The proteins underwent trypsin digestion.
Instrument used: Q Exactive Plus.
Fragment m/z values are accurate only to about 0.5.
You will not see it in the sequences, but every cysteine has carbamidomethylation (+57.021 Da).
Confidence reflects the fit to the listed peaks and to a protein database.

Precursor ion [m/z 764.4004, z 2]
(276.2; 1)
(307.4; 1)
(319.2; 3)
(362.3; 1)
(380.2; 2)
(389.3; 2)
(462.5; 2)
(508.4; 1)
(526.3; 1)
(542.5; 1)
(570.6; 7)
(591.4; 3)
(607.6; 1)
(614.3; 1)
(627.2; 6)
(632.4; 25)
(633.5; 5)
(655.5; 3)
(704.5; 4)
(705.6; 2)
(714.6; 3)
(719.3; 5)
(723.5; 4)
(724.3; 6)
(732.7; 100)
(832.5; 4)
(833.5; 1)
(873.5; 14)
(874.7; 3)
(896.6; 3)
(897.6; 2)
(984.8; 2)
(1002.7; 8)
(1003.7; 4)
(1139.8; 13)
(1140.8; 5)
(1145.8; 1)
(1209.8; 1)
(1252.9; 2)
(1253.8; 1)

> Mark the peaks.
319.2: y3, 632.4: y6, 873.5: y8, 1002.7: y9, 1139.8: y10, 570.6: y10^2, 1252.9: y11, 627.2: y11^2, 276.2: b2, 655.5: b5, 896.6: b7, 1209.8: b10, 508.4: b4-H2O, 633.5: y6 isotope, 874.7: y8 isotope, 897.6: b7 isotope, 1003.7: y9 isotope, 1140.8: y10 isotope, 1253.8: y11 isotope

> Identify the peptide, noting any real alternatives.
{"M[Oxidation]KLHELKPSEGSR": "secure"}

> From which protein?
Large ribosomal subunit protein uL15 (rplO, P19946), residues 1 to 13.